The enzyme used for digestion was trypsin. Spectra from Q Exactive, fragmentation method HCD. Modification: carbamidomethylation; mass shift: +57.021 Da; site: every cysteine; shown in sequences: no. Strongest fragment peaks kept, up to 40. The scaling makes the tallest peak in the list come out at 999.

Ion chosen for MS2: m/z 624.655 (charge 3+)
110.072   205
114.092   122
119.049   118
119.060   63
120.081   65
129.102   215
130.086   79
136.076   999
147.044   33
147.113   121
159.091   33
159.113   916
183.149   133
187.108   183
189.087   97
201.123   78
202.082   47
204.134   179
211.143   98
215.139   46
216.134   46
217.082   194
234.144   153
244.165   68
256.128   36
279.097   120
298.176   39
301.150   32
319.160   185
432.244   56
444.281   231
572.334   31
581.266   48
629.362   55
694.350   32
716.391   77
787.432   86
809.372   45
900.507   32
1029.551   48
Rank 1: YDLSNLHEIASGGAPLSK
Confidence: high
Elemental formula: C82H130N22O28; Calculated monoisotopic mass: 1870.9425 Da; Share of listed intensity explained: 53%; Bond coverage: 10 of 17; Stretches of unproven order: Y1-D2, L3-H7, G13-A14, P15-L16
Ions assigned:
- y1, 147.113
- y2, 234.144
- y4, 444.281
- y6, 572.334
- y7, 629.362
- y8, 716.391
- y9, 787.432
- y10, 900.507
- y11, 1029.551
- b2, 279.097
- y1-H2O, 129.102
- y1-NH3, 130.086
- y2-H2O, 216.134
- internal-PL-CO, 183.149
- internal-LS, 201.123
- internal-SN, 202.082
- internal-PL, 211.143
- internal-PLS, 298.176
- Imm-H, 110.072
- Imm-Y, 136.076